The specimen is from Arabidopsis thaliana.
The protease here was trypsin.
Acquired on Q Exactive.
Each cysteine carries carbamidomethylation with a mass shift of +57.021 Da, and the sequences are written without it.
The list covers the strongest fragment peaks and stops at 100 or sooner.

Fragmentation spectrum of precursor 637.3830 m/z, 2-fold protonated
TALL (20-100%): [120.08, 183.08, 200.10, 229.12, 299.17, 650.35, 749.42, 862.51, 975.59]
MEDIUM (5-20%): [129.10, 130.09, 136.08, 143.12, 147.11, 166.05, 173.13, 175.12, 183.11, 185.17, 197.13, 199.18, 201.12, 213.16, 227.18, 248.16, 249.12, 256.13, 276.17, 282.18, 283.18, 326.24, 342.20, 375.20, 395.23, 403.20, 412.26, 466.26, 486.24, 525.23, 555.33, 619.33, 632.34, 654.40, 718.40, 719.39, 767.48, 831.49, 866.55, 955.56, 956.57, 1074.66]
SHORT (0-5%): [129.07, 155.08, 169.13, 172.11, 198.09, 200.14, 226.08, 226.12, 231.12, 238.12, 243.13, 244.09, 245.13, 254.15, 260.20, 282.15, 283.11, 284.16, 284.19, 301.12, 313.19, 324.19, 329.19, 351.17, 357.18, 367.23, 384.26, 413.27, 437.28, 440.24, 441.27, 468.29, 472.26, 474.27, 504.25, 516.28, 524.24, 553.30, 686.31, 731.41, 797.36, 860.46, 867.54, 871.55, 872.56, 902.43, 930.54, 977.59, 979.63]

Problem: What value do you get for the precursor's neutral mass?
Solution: In daltons, 1272.751, from (m/z − 1.00728) × 2.

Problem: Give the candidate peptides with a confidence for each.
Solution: AQVLLVPSAFTK
P(correct): 99%

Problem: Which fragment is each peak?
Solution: 120.08 is imm(F) | 129.10 is y1-18 | 130.09 is y1-17 | 147.11 is y1 | 169.13 is int VP-28 | 172.11 is a2 | 183.08 is b2-17 | 185.17 is int VL-28 | 197.13 is int VP | 199.18 is int LL-28 | 200.10 is b2 | 213.16 is int VL | 227.18 is int LL | 231.12 is int FT-18 | 238.12 is int PSA-18 | 248.16 is y2 | 249.12 is int FT | 256.13 is int PSA | 282.15 is b3-17 | 284.16 is int VPS | 299.17 is b3 | 326.24 is int VLL | 384.26 is a4 | 395.23 is y3 | 403.20 is int PSAF | 412.26 is b4 | 504.25 is int PSAFT | 553.30 is y5 | 632.34 is y6-18 | 650.35 is y6 | 731.41 is y7-18 | 749.42 is y7 | 862.51 is y8 | 975.59 is y9 | 1074.66 is y10

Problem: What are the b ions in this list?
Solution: b2, b3 and b4.

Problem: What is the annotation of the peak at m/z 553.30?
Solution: m/z 553.30 is assigned as y5, that is, the last 5 residues (SAFTK), charge 1+.

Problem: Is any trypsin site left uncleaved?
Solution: Zero missed sites.